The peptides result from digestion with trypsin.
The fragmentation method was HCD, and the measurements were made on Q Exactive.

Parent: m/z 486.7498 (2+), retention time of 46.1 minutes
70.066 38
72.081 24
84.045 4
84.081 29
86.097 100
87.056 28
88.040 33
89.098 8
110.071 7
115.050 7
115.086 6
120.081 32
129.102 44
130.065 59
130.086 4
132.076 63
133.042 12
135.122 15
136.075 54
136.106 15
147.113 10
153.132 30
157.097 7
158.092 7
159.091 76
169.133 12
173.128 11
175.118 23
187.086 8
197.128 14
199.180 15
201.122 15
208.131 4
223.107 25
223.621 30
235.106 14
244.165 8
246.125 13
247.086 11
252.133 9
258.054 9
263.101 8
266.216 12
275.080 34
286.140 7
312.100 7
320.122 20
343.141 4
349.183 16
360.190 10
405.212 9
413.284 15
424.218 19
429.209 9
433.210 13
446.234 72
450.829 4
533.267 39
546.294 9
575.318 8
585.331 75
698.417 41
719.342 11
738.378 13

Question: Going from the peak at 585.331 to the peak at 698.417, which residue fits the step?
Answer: Measured gap 113.086 versus residue mass 113.084: a match to leucine or isoleucine (L/I).

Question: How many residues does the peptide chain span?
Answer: Its length is 8 residues.

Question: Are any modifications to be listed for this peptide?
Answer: Yes, the peptide has carbamidomethylation on C2 and a heavy SILAC label on K8.

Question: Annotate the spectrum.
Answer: 86.097: Imm-L/I, 87.056: a1, 88.040: Imm-D, 120.081: Imm-F, 133.042: Imm-C(cam), 135.122: y1-H2O, 136.106: y1-NH3, 153.132: y1, 247.086: a2, 258.054: b2-NH3, 266.216: y2, 275.080: b2, 286.140: int(IGD), 320.122: int(GDF), 413.284: y3, 433.210: int(IGDF), 585.331: y5, 698.417: y6

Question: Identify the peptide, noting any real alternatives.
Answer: {"NC(cam)IGDFLK(+6)": 0.99}